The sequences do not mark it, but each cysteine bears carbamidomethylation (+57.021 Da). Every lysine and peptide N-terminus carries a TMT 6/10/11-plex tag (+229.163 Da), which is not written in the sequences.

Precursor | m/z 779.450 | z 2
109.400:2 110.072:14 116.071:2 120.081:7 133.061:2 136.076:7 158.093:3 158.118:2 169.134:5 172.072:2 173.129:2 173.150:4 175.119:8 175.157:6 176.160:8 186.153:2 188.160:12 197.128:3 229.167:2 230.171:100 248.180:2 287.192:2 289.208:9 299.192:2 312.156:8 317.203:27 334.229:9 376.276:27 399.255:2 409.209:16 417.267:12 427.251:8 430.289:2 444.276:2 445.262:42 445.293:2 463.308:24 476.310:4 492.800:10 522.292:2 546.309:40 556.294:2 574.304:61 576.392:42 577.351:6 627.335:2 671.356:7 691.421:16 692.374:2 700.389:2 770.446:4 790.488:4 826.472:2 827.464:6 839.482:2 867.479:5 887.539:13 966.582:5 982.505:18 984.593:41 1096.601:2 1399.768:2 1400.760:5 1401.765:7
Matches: {"SQEPPVDLSK": 0.99}
PTMs: only the fixed ones; Calculated monoisotopic mass: 1556.8816 Da; Explained intensity: 80%; Cleavages seen: 9 of 9; From protein: Myosin light chain 6B (Myl6b, Q8CI43); Residues: 46-55; Stretches of unproven order: none
Annotation: 376.276 is y1 | 463.308 is y2 | 576.392 is y3 | 691.421 is y4 | 790.488 is y5 | 887.539 is y6 | 444.276 is y6++ | 984.593 is y7 | 492.800 is y7++ | 317.203 is b1 | 445.262 is b2 | 574.304 is b3 | 671.356 is b4 | 867.479 is b6 | 982.505 is b7 | 445.293 is y2-H2O | 966.582 is y7-H2O | 1096.601 is y8-NH3 | 427.251 is b2-H2O | 556.294 is b3-H2O | 289.208 is a1 | 417.267 is a2 | 546.309 is a3 | 839.482 is a6 | 770.446 is p-H2O++ | 169.134 is int PV-CO | 197.128 is int PV | 312.156 is int PVD | 409.209 is int PPVD | 522.292 is int PPVDL | 230.171 is intact tag

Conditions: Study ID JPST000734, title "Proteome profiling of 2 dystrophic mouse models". Sample from Mus musculus. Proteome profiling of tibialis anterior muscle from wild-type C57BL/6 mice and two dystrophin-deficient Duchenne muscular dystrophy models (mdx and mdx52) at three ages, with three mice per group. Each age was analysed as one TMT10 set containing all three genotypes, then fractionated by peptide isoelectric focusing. Experimental condition: strain: C57BL/6 background; material: tibialis anterior muscle; health: mixed: healthy and Duchenne muscular dystrophy models; time: 80 weeks of age; multiplexed genotypes: wild type, mdx, mdx52 (3 mice each); fraction: IEF fraction 38. Protease: trypsin. Fragment spectra were generated by HCD and measured on Q Exactive.